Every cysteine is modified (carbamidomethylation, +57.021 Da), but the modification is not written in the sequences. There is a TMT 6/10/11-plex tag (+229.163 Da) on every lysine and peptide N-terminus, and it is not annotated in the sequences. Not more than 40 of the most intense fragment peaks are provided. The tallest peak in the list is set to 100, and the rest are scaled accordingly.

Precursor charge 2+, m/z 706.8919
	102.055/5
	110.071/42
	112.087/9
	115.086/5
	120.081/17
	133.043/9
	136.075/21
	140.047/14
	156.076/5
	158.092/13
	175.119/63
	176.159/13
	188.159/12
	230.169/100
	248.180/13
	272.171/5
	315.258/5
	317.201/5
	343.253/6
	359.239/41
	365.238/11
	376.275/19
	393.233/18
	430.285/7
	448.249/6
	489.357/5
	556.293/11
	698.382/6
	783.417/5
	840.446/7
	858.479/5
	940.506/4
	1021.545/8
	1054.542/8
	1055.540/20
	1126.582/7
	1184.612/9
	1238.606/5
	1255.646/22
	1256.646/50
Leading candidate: YYLNGVDALR
Reliability: 0.99
Modified residues: only the fixed ones
Calculated monoisotopic mass: 1411.7663 Da
Share of listed intensity explained: 49%
Backbone bonds with an ion: 6 of 9
From protein: N-terminal methionine N(alpha)-acetyltransferase NatC (NEMVEDRAFT_v1g238651, A7RJ09)
Peak assignments: 112.087 = immonium R-NH3; 136.075 = immonium Y; 158.092 = y1-NH3; 175.119 = y1; 230.169 = whole tag; 359.239 = y3; 365.238 = a1; 393.233 = b1; 556.293 = b2; 698.382 = parent-NH3²⁺; 783.417 = b4; 840.446 = b5; 1054.542 = b7

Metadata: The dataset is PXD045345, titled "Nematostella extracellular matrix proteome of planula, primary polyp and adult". The sample was taken from Nematostella vectensis. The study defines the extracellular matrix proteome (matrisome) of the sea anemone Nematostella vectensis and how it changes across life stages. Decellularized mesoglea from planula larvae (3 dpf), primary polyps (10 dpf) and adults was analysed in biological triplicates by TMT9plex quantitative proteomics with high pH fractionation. Experimental condition: material: decellularized mesoglea (extracellular matrix). Proteolysis was carried out with trypsin. Spectra from Q Exactive.